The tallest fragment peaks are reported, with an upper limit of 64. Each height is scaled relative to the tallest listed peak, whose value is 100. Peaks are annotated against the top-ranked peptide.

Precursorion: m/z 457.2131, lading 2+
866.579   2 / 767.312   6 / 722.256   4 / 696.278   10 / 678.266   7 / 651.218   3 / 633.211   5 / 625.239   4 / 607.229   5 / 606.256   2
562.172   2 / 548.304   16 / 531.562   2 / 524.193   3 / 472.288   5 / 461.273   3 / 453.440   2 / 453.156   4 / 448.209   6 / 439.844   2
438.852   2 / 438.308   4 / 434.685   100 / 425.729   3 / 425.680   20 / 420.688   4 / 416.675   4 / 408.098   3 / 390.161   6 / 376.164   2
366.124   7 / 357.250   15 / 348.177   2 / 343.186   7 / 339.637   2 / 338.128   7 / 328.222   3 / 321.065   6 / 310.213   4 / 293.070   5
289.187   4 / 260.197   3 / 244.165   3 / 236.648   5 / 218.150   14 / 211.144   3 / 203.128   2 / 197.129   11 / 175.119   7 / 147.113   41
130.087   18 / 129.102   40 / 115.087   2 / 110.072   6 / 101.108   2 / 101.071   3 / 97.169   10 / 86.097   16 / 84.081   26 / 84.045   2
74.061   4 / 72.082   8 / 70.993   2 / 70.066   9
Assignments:
m/z 74.061: imm(T)
m/z 84.081: imm(K-NH3)
m/z 101.108: imm(K)
m/z 110.072: imm(H)
m/z 129.102: y1-H2O+
m/z 130.087: y1-NH3+
m/z 147.113: y1+
m/z 218.150: y2+
m/z 289.187: y3+
m/z 338.128: a2+
m/z 339.637: b6-H2O++
m/z 343.186: y7++
m/z 366.124: b2+
m/z 448.209: parent-H2O++
m/z 453.156: b3+
m/z 461.273: y5+
m/z 524.193: b4+
m/z 548.304: y6+
m/z 607.229: b5-H2O+
m/z 625.239: b5+
m/z 678.266: b6-H2O+
m/z 696.278: b6+
m/z 767.312: b7+
Assignment: C(+125.05)HSATAAK
Assignment confidence: confident
Molecular formula: C37H60N12O13S
Error: -0.8 ppm
Share of listed intensity explained: 45%
Backbone bonds with an ion: 7 of 7
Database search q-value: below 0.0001
Precursor neutral mass: 912.412 Da

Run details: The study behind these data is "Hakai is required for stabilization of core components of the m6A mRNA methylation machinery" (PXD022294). Taxonomy: Drosophila melanogaster. Protein digestion was performed with trypsin. Mass spectrometer Q Exactive Plus, fragmentation HCD.